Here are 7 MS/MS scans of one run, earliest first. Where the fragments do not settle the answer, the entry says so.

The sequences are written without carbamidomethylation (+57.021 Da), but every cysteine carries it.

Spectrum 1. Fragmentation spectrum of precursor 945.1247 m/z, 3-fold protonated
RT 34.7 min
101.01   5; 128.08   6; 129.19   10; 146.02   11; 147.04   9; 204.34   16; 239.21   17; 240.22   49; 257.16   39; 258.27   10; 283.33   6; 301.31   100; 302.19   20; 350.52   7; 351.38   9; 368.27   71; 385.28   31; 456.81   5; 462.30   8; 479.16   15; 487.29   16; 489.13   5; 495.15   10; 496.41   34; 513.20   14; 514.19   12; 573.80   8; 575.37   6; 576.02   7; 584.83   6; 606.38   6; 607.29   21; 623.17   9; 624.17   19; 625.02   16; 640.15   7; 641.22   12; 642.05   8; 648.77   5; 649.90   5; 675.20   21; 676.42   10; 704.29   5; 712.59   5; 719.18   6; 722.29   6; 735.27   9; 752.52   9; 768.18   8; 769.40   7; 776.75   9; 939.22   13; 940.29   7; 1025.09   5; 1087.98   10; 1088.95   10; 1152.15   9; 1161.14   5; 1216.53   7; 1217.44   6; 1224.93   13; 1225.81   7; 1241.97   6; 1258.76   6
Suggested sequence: QQQQQQQQQQQQQQQHVTSWPGK isolated at M+1 - 30%; alternatively QQQQQQQQQQQQQQ[Deamidated]QHVTSWPGK - 20%; alternatively QQQQQQQQQQQQQQQ[Deamidated]HVTSWPGK - 15%; alternatively QQQQQQQQQQQQQ[Deamidated]QQHVTSWPGK - 5%; alternatively other - 30%
Peaks accounted for for the first candidate:
101.01   5 a_1; 128.08   6 ?; 129.19   10 y_1-H2O or b_2^2; 146.02   11 ?; 147.04   9 ?; 204.34   16 y_2; 239.21   17 b_2-H2O; 240.22   49 b_2-NH3; 257.16   39 b_2; 258.27   10 ?; 283.33   6 y_3-H2O; 301.31   100 y_3; 302.19   20 ?; 350.52   7 ?; 351.38   9 ?; 368.27   71 b_3-NH3; 385.28   31 b_3; 456.81   5 ?; 462.30   8 ?; 479.16   15 ?; 487.29   16 y_4; 489.13   5 ?; 495.15   10 b_4-H2O; 496.41   34 ?; 513.20   14 b_4; 514.19   12 ?; 573.80   8 ?; 575.37   6 ?; 576.02   7 ?; 584.83   6 ?; 606.38   6 ?; 607.29   21 ?; 623.17   9 ?; 624.17   19 b_5-NH3; 625.02   16 ?; 640.15   7 ?; 641.22   12 b_5; 642.05   8 ?; 648.77   5 ?; 649.90   5 ?; 675.20   21 y_6; 676.42   10 ?; 704.29   5 ?; 712.59   5 y_12^2; 719.18   6 ?; 722.29   6 ?; 735.27   9 ?; 752.52   9 ?; 768.18   8 ?; 769.40   7 ?; 776.75   9 y_13^2; 939.22   13 prec-H2O^3; 940.29   7 ?; 1025.09   5 ?; 1087.98   10 ?; 1088.95   10 ?; 1152.15   9 ?; 1161.14   5 ?; 1216.53   7 ?; 1217.44   6 ?; 1224.93   13 y_20^2; 1225.81   7 ?; 1241.97   6 ?; 1258.76   6 ?

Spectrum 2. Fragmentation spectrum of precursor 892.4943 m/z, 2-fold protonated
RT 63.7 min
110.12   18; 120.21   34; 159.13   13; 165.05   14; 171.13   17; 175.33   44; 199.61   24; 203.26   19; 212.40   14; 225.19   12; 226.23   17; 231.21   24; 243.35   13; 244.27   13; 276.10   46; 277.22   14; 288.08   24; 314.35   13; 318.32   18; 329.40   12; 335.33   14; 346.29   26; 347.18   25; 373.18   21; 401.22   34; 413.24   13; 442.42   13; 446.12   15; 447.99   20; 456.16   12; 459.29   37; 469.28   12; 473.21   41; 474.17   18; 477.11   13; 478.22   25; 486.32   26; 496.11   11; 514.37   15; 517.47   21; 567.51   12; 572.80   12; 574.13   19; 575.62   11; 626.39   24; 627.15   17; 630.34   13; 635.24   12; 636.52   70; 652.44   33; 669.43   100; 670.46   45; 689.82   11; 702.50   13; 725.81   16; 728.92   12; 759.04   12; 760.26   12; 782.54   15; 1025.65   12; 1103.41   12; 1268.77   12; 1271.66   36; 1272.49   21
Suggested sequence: AVFQANQENLPILK[Carbamyl]R - 90%
Chemical formula: C79H130N24O23; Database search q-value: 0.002
Peaks accounted for:
110.12   18 ?; 120.21   34 imm F; 159.13   13 ?; 165.05   14 ?; 171.13   17 b_2; 175.33   44 y_1; 199.61   24 ?; 203.26   19 ?; 212.40   14 ?; 225.19   12 ?; 226.23   17 ?; 231.21   24 ?; 243.35   13 ?; 244.27   13 ?; 276.10   46 ?; 277.22   14 ?; 288.08   24 ?; 314.35   13 ?; 318.32   18 b_3; 329.40   12 ?; 335.33   14 ?; 346.29   26 y_2; 347.18   25 ?; 373.18   21 ?; 401.22   34 ?; 413.24   13 ?; 442.42   13 y_3-NH3; 446.12   15 b_4; 447.99   20 ?; 456.16   12 ?; 459.29   37 y_3; 469.28   12 ?; 473.21   41 ?; 474.17   18 ?; 477.11   13 ?; 478.22   25 ?; 486.32   26 ?; 496.11   11 ?; 514.37   15 ?; 517.47   21 b_5; 567.51   12 ?; 572.80   12 ?; 574.13   19 ?; 575.62   11 ?; 626.39   24 ?; 627.15   17 ?; 630.34   13 ?; 635.24   12 ?; 636.52   70 ?; 652.44   33 y_5-NH3; 669.43   100 y_5; 670.46   45 y_5 iso1; 689.82   11 ?; 702.50   13 ?; 725.81   16 ?; 728.92   12 ?; 759.04   12 ?; 760.26   12 ?; 782.54   15 y_6; 1025.65   12 y_8; 1103.41   12 ?; 1268.77   12 ?; 1271.66   36 ?; 1272.49   21 ?

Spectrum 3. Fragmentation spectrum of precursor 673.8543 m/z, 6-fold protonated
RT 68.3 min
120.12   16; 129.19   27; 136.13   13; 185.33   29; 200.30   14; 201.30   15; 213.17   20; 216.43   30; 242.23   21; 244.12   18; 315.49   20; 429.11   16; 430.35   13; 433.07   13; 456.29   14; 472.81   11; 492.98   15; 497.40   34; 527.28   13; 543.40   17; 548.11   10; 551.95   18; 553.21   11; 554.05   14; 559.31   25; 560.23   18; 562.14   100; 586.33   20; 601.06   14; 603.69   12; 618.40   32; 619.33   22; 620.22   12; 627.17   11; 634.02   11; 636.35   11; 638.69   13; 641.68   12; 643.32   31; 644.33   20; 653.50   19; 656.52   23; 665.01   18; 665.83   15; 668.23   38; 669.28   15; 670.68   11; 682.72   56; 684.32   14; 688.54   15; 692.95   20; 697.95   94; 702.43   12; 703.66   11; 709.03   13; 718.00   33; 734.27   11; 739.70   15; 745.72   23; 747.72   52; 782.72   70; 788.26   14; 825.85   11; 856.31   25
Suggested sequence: KLHDEEIQELQAQIQEQHVQIDVDVSKPDLTAALR isolated at M+1 - 25%; alternatively KLHDEEIQELQ[Deamidated]AQIQEQHVQIDVDVSKPDLTAALR - 20%; alternatively KLHDEEIQELQAQ[Deamidated]IQEQHVQIDVDVSKPDLTAALR - 15%; alternatively KLHDEEIQ[Deamidated]ELQAQIQEQHVQIDVDVSKPDLTAALR - 10%; alternatively other - 30%
Peaks accounted for for the first candidate:
120.12   16 ?; 129.19   27 ?; 136.13   13 ?; 185.33   29 ?; 200.30   14 ?; 201.30   15 ?; 213.17   20 ?; 216.43   30 ?; 242.23   21 b_2; 244.12   18 ?; 315.49   20 ?; 429.11   16 ?; 430.35   13 ?; 433.07   13 ?; 456.29   14 ?; 472.81   11 ?; 492.98   15 ?; 497.40   34 b_8^2; 527.28   13 ?; 543.40   17 ?; 548.11   10 ?; 551.95   18 ?; 553.21   11 ?; 554.05   14 ?; 559.31   25 ?; 560.23   18 ?; 562.14   100 b_9^2; 586.33   20 ?; 601.06   14 ?; 603.69   12 ?; 618.40   32 b_10^2; 619.33   22 ?; 620.22   12 ?; 627.17   11 ?; 634.02   11 ?; 636.35   11 ?; 638.69   13 ?; 641.68   12 ?; 643.32   31 y_12^2; 644.33   20 ?; 653.50   19 ?; 656.52   23 ?; 665.01   18 ?; 665.83   15 ?; 668.23   38 ?; 669.28   15 ?; 670.68   11 ?; 682.72   56 b_11^2; 684.32   14 ?; 688.54   15 ?; 692.95   20 ?; 697.95   94 ?; 702.43   12 ?; 703.66   11 ?; 709.03   13 ?; 718.00   33 b_12^2; 734.27   11 b_6-H2O; 739.70   15 ?; 745.72   23 ?; 747.72   52 ?; 782.72   70 ?; 788.26   14 ?; 825.85   11 ?; 856.31   25 y_8

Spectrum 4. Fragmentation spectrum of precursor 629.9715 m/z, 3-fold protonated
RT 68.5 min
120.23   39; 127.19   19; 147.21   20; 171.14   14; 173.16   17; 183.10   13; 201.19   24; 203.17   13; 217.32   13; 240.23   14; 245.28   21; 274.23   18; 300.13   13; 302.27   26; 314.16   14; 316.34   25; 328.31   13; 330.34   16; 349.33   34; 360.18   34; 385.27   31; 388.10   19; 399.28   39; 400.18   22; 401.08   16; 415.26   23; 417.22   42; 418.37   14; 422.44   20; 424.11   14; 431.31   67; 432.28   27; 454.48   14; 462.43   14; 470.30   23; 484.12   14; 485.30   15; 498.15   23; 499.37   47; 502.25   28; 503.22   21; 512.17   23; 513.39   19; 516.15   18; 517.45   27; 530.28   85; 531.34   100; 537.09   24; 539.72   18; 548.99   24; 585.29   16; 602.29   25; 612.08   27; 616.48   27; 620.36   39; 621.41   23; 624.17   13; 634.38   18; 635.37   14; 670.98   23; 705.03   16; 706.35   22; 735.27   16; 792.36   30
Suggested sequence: EAFSLFDK[Carbamyl]DGDGTITTK - 90%
Chemical formula: C82H126N20O31; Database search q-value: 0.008
Peaks accounted for:
120.23   39 imm F; 127.19   19 ?; 147.21   20 y_1; 171.14   14 ?; 173.16   17 a_2; 183.10   13 b_2-H2O; 201.19   24 b_2; 203.17   13 ?; 217.32   13 ?; 240.23   14 ?; 245.28   21 ?; 274.23   18 ?; 300.13   13 ?; 302.27   26 ?; 314.16   14 ?; 316.34   25 ?; 328.31   13 ?; 330.34   16 ?; 349.33   34 y_3; 360.18   34 y_10^3; 385.27   31 ?; 388.10   19 ?; 399.28   39 ?; 400.18   22 ?; 401.08   16 ?; 415.26   23 ?; 417.22   42 b_4-H2O; 418.37   14 b_4-H2O iso1; 422.44   20 ?; 424.11   14 ?; 431.31   67 ?; 432.28   27 ?; 454.48   14 y_9^2; 462.43   14 y_4; 470.30   23 ?; 484.12   14 ?; 485.30   15 ?; 498.15   23 ?; 499.37   47 ?; 502.25   28 ?; 503.22   21 ?; 512.17   23 ?; 513.39   19 ?; 516.15   18 ?; 517.45   27 ?; 530.28   85 b_5-H2O; 531.34   100 ?; 537.09   24 ?; 539.72   18 y_10^2 or b_9-H2O^2; 548.99   24 b_9^2; 585.29   16 ?; 602.29   25 ?; 612.08   27 ?; 616.48   27 ?; 620.36   39 y_6; 621.41   23 ?; 624.17   13 prec-H2O^3; 634.38   18 ?; 635.37   14 ?; 670.98   23 y_12^2; 705.03   16 ?; 706.35   22 ?; 735.27   16 y_7; 792.36   30 y_8

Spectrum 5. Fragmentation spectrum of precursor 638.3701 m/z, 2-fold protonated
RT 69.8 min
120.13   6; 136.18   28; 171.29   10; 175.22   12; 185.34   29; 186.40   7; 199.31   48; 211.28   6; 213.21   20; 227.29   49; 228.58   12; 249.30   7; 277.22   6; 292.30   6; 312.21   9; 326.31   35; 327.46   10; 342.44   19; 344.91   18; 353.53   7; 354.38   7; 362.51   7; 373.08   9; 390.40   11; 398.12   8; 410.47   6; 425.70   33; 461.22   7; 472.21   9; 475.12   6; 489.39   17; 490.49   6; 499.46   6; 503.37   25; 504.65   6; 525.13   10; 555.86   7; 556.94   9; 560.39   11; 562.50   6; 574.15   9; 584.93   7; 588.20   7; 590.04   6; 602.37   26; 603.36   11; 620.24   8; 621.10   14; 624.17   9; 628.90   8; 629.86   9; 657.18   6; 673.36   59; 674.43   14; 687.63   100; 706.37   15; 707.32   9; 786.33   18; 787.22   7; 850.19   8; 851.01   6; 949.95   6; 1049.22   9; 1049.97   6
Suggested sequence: VLEFIAVSQLR isolated at M+1 - 30%; alternatively other - 70%
Peaks accounted for:
120.13   6 imm F; 136.18   28 ?; 171.29   10 ?; 175.22   12 y_1; 185.34   29 a_2; 186.40   7 ?; 199.31   48 ?; 211.28   6 ?; 213.21   20 b_2; 227.29   49 ?; 228.58   12 ?; 249.30   7 ?; 277.22   6 ?; 292.30   6 ?; 312.21   9 ?; 326.31   35 ?; 327.46   10 ?; 342.44   19 b_3; 344.91   18 ?; 353.53   7 ?; 354.38   7 ?; 362.51   7 ?; 373.08   9 ?; 390.40   11 ?; 398.12   8 ?; 410.47   6 ?; 425.70   33 ?; 461.22   7 a_4; 472.21   9 ?; 475.12   6 ?; 489.39   17 b_4; 490.49   6 b_4 iso1; 499.46   6 ?; 503.37   25 y_4; 504.65   6 ?; 525.13   10 ?; 555.86   7 ?; 556.94   9 ?; 560.39   11 ?; 562.50   6 ?; 574.15   9 ?; 584.93   7 ?; 588.20   7 ?; 590.04   6 ?; 602.37   26 y_5 or b_5; 603.36   11 ?; 620.24   8 ?; 621.10   14 ?; 624.17   9 ?; 628.90   8 prec-H2O^2; 629.86   9 ?; 657.18   6 ?; 673.36   59 y_6; 674.43   14 y_6 iso1; 687.63   100 ?; 706.37   15 ?; 707.32   9 ?; 786.33   18 y_7; 787.22   7 y_7 iso1; 850.19   8 ?; 851.01   6 ?; 949.95   6 ?; 1049.22   9 ?; 1049.97   6 ?

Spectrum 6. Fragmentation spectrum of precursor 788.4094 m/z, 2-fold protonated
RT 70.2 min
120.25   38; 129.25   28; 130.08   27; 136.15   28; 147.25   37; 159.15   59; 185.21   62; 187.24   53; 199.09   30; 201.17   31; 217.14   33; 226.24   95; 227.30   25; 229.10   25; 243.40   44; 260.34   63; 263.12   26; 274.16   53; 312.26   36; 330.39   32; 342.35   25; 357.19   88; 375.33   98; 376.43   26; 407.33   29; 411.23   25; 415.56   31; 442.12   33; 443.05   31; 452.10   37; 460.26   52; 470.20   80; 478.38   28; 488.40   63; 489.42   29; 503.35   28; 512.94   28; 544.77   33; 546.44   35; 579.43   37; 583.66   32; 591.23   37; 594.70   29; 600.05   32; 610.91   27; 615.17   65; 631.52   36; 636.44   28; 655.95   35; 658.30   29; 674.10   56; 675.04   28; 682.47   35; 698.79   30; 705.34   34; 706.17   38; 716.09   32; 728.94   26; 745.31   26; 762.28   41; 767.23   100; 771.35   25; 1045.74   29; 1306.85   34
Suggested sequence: SADTLWDIQK[Carbamyl]DLK - 85%; alternatively other - 15%
Chemical formula: C69H110N18O24; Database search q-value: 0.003
Peaks accounted for:
120.25   38 ?; 129.25   28 y_1-H2O; 130.08   27 ?; 136.15   28 ?; 147.25   37 y_1; 159.15   59 ?; 185.21   62 ?; 187.24   53 ?; 199.09   30 ?; 201.17   31 ?; 217.14   33 ?; 226.24   95 ?; 227.30   25 ?; 229.10   25 ?; 243.40   44 ?; 260.34   63 y_2; 263.12   26 ?; 274.16   53 b_3; 312.26   36 ?; 330.39   32 ?; 342.35   25 ?; 357.19   88 ?; 375.33   98 y_3; 376.43   26 y_3 iso1; 407.33   29 ?; 411.23   25 ?; 415.56   31 ?; 442.12   33 ?; 443.05   31 ?; 452.10   37 y_7^2; 460.26   52 ?; 470.20   80 ?; 478.38   28 ?; 488.40   63 b_5; 489.42   29 ?; 503.35   28 ?; 512.94   28 ?; 544.77   33 ?; 546.44   35 y_4; 579.43   37 ?; 583.66   32 ?; 591.23   37 ?; 594.70   29 ?; 600.05   32 ?; 610.91   27 ?; 615.17   65 ?; 631.52   36 ?; 636.44   28 ?; 655.95   35 ?; 658.30   29 ?; 674.10   56 ?; 675.04   28 ?; 682.47   35 ?; 698.79   30 ?; 705.34   34 ?; 706.17   38 ?; 716.09   32 ?; 728.94   26 ?; 745.31   26 y_12^2; 762.28   41 ?; 767.23   100 ?; 771.35   25 b_7-H2O; 1045.74   29 ?; 1306.85   34 ?

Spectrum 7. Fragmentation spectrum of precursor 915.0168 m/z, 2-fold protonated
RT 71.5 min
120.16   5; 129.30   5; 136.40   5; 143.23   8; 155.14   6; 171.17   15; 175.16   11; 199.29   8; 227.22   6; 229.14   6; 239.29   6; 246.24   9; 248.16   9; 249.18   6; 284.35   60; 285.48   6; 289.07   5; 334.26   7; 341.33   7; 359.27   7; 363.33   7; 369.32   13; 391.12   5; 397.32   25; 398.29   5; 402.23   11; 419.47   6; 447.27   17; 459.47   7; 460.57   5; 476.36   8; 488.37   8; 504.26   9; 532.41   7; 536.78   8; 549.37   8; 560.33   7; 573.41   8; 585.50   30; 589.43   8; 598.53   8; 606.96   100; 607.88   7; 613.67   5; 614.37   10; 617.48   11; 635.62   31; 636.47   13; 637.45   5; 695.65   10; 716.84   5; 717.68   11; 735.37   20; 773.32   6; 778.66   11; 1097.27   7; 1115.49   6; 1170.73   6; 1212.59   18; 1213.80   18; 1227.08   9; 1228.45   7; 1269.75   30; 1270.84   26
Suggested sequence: no confident match

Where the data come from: Source organism: Mus musculus. Experimental condition: material: retina; genotype: RhoP23H/WT heterozygous; health: retinitis pigmentosa model (autosomal dominant). Protease for the digest: trypsin. Instrument: Orbitrap Fusion Lumos; fragmentation: HCD. MS2 resolution: low (0.5 m/z tolerance).